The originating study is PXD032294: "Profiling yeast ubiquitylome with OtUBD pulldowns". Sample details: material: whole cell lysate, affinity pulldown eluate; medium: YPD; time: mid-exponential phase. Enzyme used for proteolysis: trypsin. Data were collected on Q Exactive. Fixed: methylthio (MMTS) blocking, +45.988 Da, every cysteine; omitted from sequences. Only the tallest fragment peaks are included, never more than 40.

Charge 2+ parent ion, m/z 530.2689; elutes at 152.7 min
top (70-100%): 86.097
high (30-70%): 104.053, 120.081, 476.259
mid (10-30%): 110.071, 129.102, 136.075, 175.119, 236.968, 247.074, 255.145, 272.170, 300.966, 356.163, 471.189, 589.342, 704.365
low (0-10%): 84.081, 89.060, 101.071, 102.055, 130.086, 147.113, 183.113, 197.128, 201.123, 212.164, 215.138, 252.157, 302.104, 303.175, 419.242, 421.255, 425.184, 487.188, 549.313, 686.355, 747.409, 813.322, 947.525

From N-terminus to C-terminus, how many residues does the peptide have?
Length: 9 residues.

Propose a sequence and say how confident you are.
(pyro)-QLMDLGFPR
Confidence in the match: very strong, 99%

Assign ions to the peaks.
imm L/I: 86.10
imm Q: 101.07
imm M: 104.05
imm F: 120.08
y1: 175.12
a2: 197.13
int. MD: 247.07
y2-17: 255.15
y2: 272.17
b3: 356.16
y3: 419.24
b4: 471.19
y4: 476.26
y5: 589.34
y6-18: 686.36
y6: 704.37